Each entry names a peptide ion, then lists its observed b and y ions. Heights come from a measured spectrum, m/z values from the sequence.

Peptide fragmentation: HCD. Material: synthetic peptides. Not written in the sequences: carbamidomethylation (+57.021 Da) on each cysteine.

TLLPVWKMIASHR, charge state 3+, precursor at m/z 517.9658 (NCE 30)
175.119 / 9 [y(1)]
215.139 / 59 [b(2)]
328.223 / 5 [b(3)]
399.210 / 6 [y(3)]
421.737 / 2 [y(7)(2+)]
470.247 / 14 [y(4)]
514.777 / 19 [y(8)(2+)]
564.311 / 8 [y(9)(2+)]
583.331 / 14 [y(5)]
612.837 / 100 [y(10)(2+)]
669.379 / 58 [y(11)(2+)]
714.372 / 25 [y(6)]
725.921 / 2 [y(12)(2+)]
842.466 / 13 [y(7)]
1028.546 / 14 [y(8)]
1127.614 / 3 [y(9)]

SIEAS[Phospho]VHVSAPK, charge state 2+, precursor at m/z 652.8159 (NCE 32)
147.113 / 79 [y(1)]
201.123 / 92 [b(2)]
244.166 / 100 [y(2)]
315.203 / 25 [y(3)]
330.166 / 21 [b(3)]
402.235 / 61 [y(4)]
452.202 / 17 [b(8)(2+)]
488.237 / 12 [y(9)(2+)]
501.303 / 36 [y(5)]
638.362 / 73 [y(6)]
737.430 / 28 [y(7)]
904.429 / 22 [y(8)]
975.466 / 59 [y(9)]

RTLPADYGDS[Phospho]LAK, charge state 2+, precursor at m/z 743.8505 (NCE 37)
147.113 / 39 [y(1)]
218.150 / 38 [y(2)]
258.156 / 5 [b(2)]
327.682 / 2 [b(6)(2+)]
331.234 / 5 [y(3)]
371.240 / 28 [b(3)]
437.725 / 2 [b(8)(2+)]
498.232 / 2 [y(4)]
539.330 / 11 [b(5)]
654.357 / 100 [b(6)]
817.420 / 23 [b(7)]
833.344 / 2 [y(7)]
874.442 / 28 [b(8)]
989.469 / 26 [b(9)]

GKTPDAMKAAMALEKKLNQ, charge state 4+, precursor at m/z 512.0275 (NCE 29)
147.076 / 23 [y(1)]
186.124 / 40 [b(2)]
261.119 / 5 [y(2)]
287.171 / 12 [b(3)]
315.700 / 3 [y(5)(2+)]
380.222 / 3 [y(6)(2+)]
436.764 / 4 [y(7)(2+)]
448.927 / 4 [y(12)(3+)]
450.734 / 3 [b(9)(2+)]
472.282 / 3 [y(8)(2+)]
486.253 / 5 [b(10)(2+)]
499.251 / 11 [b(5)]
502.298 / 5 [y(4)]
516.286 / 22 [y(14)(3+)]
537.802 / 4 [y(9)(2+)]
551.773 / 5 [b(11)(2+)]
554.629 / 5 [y(15)(3+)]
570.288 / 4 [b(6)]
573.321 / 10 [y(10)(2+)]
586.980 / 62 [y(16)(3+)]
608.840 / 23 [y(11)(2+)]
620.662 / 100 [y(17)(3+)]
630.393 / 10 [y(5)]
633.678 / 3 [b(18)(3+)]
643.833 / 3 [b(13)(2+)]
672.887 / 16 [y(12)(2+)]
701.329 / 4 [b(7)]
738.407 / 4 [y(13)(2+)]
759.436 / 11 [y(6)]
773.926 / 4 [y(14)(2+)]
831.439 / 7 [y(15)(2+)]
872.520 / 4 [y(7)]
879.966 / 1 [y(16)(2+)]
943.557 / 3 [y(8)]

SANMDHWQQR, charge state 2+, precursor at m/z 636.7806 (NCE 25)
159.076 / 17 [b(2)]
175.119 / 29 [y(1)]
273.119 / 33 [b(3)]
303.178 / 12 [y(2)]
377.691 / 22 [y(5)(2+)]
431.236 / 26 [y(3)]
500.725 / 19 [y(7)(2+)]
519.187 / 16 [b(5)]
557.746 / 100 [y(8)(2+)]
593.265 / 23 [y(9)(2+)]
617.315 / 65 [y(4)]
656.246 / 31 [b(6)]
754.374 / 50 [y(5)]
842.325 / 17 [b(7)]
869.401 / 46 [y(6)]
970.384 / 20 [b(8)]
1000.442 / 14 [y(7)]
1098.442 / 21 [b(9)]

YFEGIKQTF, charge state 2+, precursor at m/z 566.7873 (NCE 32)
166.086 / 85 [y(1)]
267.134 / 33 [y(2)]
311.139 / 100 [b(2)]
395.193 / 15 [y(3)]
440.182 / 14 [b(3)]
497.203 / 22 [b(4)]
523.287 / 79 [y(4)]
610.287 / 8 [b(5)]
636.372 / 12 [y(5)]
693.393 / 59 [y(6)]
738.382 / 6 [b(6)]
822.436 / 88 [y(7)]
866.441 / 24 [b(7)]
967.488 / 15 [b(8)]
969.504 / 34 [y(8)]

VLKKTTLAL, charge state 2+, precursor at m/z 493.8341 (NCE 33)
132.102 / 64 [y(1)]
203.139 / 69 [y(2)]
213.160 / 39 [b(2)]
341.255 / 5 [b(3)]
387.758 / 13 [y(7)(2+)]
392.768 / 3 [b(7)(2+)]
417.271 / 3 [y(4)]
428.287 / 10 [b(8)(2+)]
444.300 / 28 [y(8)(2+)]
469.350 / 2 [b(4)]
518.318 / 3 [y(5)]
570.397 / 6 [b(5)]
646.413 / 31 [y(6)]
671.445 / 9 [b(6)]
774.508 / 100 [y(7)]
784.529 / 28 [b(7)]
855.566 / 26 [b(8)]
887.592 / 25 [y(8)]

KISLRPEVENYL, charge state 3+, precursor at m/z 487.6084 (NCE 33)
132.102 / 91 [y(1)]
242.186 / 9 [b(2)]
295.165 / 14 [y(2)]
299.705 / 2 [b(5)(2+)]
329.218 / 1 [b(3)]
412.753 / 19 [b(7)(2+)]
462.287 / 45 [b(8)(2+)]
526.809 / 55 [b(9)(2+)]
566.803 / 3 [y(9)(2+)]
583.830 / 100 [b(10)(2+)]
598.404 / 6 [b(5)]
665.362 / 10 [b(11)(2+)]
824.499 / 4 [b(7)]
923.567 / 3 [b(8)]
1052.610 / 13 [b(9)]
1166.653 / 16 [b(10)]